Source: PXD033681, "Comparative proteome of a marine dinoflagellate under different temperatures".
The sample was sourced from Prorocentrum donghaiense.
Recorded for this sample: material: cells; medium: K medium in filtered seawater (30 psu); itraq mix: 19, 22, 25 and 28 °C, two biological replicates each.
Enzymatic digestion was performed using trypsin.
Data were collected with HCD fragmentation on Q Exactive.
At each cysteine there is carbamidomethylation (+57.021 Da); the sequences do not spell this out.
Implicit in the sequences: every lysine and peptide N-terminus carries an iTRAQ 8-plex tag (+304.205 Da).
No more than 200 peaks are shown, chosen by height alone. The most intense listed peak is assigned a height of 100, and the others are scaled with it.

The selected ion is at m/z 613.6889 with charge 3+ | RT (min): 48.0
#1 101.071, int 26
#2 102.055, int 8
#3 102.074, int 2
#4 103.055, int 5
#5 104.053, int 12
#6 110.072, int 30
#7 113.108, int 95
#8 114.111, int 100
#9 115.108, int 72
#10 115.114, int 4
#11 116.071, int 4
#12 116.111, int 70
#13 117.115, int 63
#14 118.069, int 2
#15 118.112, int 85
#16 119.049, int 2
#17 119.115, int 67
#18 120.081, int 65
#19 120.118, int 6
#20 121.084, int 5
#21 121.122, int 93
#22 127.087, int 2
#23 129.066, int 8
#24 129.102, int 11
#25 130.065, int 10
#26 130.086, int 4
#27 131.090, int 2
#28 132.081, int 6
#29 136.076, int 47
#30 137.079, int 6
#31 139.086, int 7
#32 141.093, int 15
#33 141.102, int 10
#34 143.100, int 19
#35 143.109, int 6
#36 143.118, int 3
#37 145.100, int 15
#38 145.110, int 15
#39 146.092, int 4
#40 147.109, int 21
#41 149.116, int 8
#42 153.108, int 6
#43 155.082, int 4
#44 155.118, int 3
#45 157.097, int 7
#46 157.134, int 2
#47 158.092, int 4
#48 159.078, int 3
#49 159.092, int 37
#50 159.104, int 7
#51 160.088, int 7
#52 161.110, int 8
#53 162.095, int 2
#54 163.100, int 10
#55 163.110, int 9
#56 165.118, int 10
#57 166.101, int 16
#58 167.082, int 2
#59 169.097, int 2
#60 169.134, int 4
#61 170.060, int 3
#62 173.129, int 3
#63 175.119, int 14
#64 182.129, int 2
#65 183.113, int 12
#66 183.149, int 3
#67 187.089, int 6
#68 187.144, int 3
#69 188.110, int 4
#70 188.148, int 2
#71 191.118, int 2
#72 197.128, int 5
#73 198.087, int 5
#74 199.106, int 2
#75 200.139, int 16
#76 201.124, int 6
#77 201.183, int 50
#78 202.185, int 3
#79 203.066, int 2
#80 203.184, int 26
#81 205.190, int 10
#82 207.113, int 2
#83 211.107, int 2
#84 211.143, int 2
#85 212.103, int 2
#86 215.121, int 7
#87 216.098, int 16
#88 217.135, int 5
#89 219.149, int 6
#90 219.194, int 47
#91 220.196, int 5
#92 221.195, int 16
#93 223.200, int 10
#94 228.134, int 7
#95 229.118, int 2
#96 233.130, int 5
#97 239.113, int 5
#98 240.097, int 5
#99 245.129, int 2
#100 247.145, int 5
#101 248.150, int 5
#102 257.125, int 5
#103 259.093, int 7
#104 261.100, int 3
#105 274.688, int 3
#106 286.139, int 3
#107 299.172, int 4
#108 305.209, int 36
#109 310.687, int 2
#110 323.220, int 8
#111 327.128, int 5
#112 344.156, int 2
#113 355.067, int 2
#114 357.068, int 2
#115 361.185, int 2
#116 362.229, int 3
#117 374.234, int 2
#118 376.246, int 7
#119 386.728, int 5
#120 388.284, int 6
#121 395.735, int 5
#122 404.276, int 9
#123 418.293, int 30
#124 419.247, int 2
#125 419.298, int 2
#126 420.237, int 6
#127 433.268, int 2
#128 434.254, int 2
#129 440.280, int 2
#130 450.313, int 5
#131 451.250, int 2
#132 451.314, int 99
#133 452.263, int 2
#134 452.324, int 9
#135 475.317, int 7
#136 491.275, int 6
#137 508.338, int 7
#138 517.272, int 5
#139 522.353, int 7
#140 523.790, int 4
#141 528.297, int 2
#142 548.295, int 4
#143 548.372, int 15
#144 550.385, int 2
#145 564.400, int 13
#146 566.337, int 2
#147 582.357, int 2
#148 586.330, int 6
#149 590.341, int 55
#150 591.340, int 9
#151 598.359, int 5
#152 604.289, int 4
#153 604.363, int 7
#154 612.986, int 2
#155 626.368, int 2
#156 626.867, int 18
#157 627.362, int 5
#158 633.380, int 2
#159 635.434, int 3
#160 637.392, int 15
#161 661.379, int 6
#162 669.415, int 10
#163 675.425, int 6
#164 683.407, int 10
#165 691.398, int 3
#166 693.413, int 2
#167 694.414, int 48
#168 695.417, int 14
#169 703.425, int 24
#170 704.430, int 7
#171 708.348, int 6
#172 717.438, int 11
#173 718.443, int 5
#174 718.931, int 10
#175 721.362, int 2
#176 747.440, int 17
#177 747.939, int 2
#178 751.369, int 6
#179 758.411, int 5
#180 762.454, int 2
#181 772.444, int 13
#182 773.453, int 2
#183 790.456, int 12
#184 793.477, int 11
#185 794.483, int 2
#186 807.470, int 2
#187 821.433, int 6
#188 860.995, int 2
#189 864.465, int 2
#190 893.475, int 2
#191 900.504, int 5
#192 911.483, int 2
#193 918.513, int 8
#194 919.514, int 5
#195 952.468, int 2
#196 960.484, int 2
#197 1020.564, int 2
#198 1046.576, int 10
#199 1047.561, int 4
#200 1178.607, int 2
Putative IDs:
1. LGDLSQQVGWK 0.99
Precursor error: -3.4 ppm; Intensity explained: 50%; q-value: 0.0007; Observed mass: 1838.045 Da; Order not fixed by the main ion series: none
Annotated peaks:
101.071,Imm-Q
102.074,Imm-Q iso1
113.108,reporter ion
114.111,reporter ion
115.108,reporter ion
115.114,reporter ion
116.111,reporter ion
117.115,reporter ion
118.112,reporter ion
119.115,reporter ion
120.118,reporter ion
121.122,reporter ion
159.092,Imm-W
286.139,internal GDL
305.209,tag ion
310.687,y2-NH3²⁺
344.156,internal SQQ
418.293,b1
419.298,b1 iso1
451.314,y1
475.317,b2
590.341,b3
591.340,b3 iso1
637.392,y2
675.425,a4
694.414,y3
695.417,y3 iso1
703.425,b4
704.430,b4 iso1
772.444,b5-H2O
773.453,b5-H2O iso1
790.456,b5
793.477,y4
794.483,y4 iso1
900.504,b6-H2O
918.513,b6
919.514,b6 iso1
1046.576,b7